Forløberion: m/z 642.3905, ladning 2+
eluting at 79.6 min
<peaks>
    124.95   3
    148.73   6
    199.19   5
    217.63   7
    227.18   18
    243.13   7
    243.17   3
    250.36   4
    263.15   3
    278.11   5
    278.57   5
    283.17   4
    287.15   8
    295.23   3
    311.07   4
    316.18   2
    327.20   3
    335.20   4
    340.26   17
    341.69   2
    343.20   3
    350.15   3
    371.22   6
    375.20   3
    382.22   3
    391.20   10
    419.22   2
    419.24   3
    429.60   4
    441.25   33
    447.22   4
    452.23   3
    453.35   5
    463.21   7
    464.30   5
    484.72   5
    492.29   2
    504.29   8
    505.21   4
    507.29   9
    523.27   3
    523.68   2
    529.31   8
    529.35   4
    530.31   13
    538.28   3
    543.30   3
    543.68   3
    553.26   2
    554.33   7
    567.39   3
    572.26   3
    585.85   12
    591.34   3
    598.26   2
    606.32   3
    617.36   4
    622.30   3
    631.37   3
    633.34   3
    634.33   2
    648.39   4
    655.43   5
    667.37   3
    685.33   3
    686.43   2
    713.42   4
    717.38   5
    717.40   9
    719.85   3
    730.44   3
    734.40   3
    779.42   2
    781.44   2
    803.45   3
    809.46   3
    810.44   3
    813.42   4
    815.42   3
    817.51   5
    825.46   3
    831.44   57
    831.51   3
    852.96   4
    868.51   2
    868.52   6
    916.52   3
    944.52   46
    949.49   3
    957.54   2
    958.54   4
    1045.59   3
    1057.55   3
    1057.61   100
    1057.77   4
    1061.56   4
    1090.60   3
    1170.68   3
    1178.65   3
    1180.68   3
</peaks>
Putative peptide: LILLNYIFFK - confident
Modifications: none | Monoisotopic mass: 1282.7689 Da | Mass error: -1.9 ppm | Bonds covered: 7 of 9 | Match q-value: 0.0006 | Peptide ends: one end was not made by the enzyme
Identified fragments: 441.25 y3 +FFK; 554.33 y4 +I; 717.40 y5 +Y; 831.44 y6 +N; 944.52 y7 +L; 1057.61 y8 +L; 529.31 y8 2+; 1170.68 y9 +I; 585.85 y9 2+; 227.18 b2 +LI; 340.26 b3 +L; 453.35 b4 +L; 567.39 b5 +N; 730.44 b6 +Y; 713.42 b6-NH3; 278.11 internal NY

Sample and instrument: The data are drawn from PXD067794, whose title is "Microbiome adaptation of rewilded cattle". The sample is from Bos taurus. Sample conditions: material: feces; setting: rewilded free-ranging herd, forest and coastal foraging; extract: microbial cell protein, in-gel tryptic digest. The enzyme used for digestion was trypsin. Instrument of acquisition: timsTOF Pro.